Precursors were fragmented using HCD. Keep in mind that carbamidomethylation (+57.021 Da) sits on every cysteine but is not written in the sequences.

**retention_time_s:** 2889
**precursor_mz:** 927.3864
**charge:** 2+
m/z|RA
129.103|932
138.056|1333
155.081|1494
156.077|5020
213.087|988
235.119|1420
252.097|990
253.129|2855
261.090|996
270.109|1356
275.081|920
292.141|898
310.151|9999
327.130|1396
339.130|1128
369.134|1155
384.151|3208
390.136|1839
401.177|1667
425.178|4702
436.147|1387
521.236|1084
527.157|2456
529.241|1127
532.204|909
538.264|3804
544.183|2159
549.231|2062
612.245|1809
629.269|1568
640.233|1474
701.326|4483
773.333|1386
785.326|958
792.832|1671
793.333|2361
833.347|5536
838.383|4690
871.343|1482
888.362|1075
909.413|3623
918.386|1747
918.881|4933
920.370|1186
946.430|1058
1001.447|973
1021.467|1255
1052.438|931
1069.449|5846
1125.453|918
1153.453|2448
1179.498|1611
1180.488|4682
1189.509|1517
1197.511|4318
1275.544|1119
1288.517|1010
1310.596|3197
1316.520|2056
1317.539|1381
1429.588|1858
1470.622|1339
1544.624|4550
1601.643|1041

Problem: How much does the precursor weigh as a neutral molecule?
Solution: Applying (m/z − 1.00728) × 2 yields 1852.758 Da.

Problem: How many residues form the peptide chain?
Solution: It contains 16 residues.

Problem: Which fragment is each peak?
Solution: b2 at 155.081, y1 at 156.077, internal PD at 213.087, y2-H2O at 235.119, b3-H2O at 252.097, y2 at 253.129, b3 at 270.109, internal NC at 275.081, y3-H2O at 292.141, y3 at 310.151, internal PDN at 327.130, internal CAH at 369.134, b4 at 384.151, y4 at 425.178, b5-NH3 at 527.157, internal HYID at 529.241, y5 at 538.264, b5 at 544.183, b6-NH3 at 640.233, y6 at 701.326, b7 at 785.326, y13 2+ at 792.832, y13 2+ iso1 at 793.333, y7 at 838.383, y8 at 909.413, precursor-H2O 2+ at 918.386, precursor-NH3 2+ at 918.881, y9 at 1069.449, a10 at 1125.453, b10 at 1153.453, y10-H2O at 1179.498, y10-NH3 at 1180.488, y10 at 1197.511, a11 at 1288.517, y11 at 1310.596, b11 at 1316.520, b12 at 1429.588, y12 at 1470.622, b13 at 1544.624, b14 at 1601.643

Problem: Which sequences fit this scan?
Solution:
1) GPDNCIQCAHYIDGPH [almost certain]

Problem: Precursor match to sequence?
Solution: The m/z should be 927.3883 in theory, so the error is -2.1 ppm.

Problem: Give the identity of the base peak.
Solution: Peak m/z 310.151 -> y3: the last 3 residues (GPH), charge 1+.